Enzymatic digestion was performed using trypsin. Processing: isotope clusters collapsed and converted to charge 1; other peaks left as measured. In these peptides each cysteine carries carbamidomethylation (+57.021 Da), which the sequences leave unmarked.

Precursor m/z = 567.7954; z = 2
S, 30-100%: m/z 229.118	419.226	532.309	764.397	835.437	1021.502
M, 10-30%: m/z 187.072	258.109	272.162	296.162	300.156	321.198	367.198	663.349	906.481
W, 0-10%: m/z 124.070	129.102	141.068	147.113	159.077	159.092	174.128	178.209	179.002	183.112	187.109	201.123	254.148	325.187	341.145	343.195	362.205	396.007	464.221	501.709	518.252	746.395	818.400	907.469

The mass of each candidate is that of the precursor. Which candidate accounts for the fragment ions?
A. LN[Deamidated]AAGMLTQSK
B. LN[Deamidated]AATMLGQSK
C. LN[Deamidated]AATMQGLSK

B, peptide LN[Deamidated]AATMLGQSK.

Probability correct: 99%
What each peak is:
129.102,y_1-H2O
147.113,y_1
159.077,int. N[Deamidated]A-CO
187.072,int. N[Deamidated]A
201.123,a_2
229.118,b_2
258.109,int. N[Deamidated]AA
272.162,a_3
300.156,b_3
362.205,y_3
419.226,y_4
532.309,y_5
663.349,y_6
746.395,y_7-H2O
764.397,y_7
818.400,y_8-NH3
835.437,y_8
906.481,y_9
1021.502,y_10